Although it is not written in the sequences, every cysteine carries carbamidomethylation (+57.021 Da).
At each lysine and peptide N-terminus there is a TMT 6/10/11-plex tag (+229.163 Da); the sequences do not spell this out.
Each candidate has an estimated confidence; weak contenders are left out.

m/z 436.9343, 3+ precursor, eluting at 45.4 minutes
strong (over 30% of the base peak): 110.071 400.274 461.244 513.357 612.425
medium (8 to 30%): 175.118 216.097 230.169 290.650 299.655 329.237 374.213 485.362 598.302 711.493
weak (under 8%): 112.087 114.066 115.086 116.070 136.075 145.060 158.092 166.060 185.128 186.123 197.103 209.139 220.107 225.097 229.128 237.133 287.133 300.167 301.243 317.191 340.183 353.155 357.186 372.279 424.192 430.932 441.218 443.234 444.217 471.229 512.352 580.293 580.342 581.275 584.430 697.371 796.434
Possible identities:
1. VALVVHSGAAR (very high, 99%)
Mods: only the fixed ones | Bonds covered: 9 of 10 | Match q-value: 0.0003 | Observed mass: 1307.781 Da | Residues the ladder does not order: none
Fragment assignments:
  110.071 immonium H
  513.357 b3
  461.244 y5
  612.425 b4
  400.274 b2
  598.302 y6
  175.118 y1
  374.213 y4
  711.493 b5
  329.237 b1
  290.650 y6-H2O++
  299.655 y6++
  230.169 tag ion
  216.097 SGA internal
  485.362 a3
  225.097 HS internal
  229.128 y2-NH3
  158.092 y1-NH3
  584.430 a4
  697.371 y7
  580.293 y6-H2O
  237.133 VH internal
  372.279 a2
  301.243 a1
  444.217 y5-NH3
  287.133 SGAA internal
  443.234 y5-H2O
  581.275 y6-NH3
  796.434 y8
  357.186 y4-NH3
  353.155 HSGA internal
  112.087 immonium R-NH3
  197.103 HS-CO internal
  185.128 AL internal
  209.139 VH-CO internal
  300.167 y3-NH3
  340.183 y7-H2O++
  145.060 SG internal
  317.191 y3
  430.932 parent-H2O+++

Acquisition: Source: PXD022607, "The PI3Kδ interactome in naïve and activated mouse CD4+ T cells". The sample was taken from Mus musculus. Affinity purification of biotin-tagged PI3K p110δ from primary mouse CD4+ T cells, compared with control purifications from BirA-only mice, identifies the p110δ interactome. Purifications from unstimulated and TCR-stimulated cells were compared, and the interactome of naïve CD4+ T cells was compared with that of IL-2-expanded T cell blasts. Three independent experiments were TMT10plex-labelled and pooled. Peptides were produced with trypsin as the protease. The peptide ions were fragmented by HCD; the mass spectrometer was Q Exactive Plus.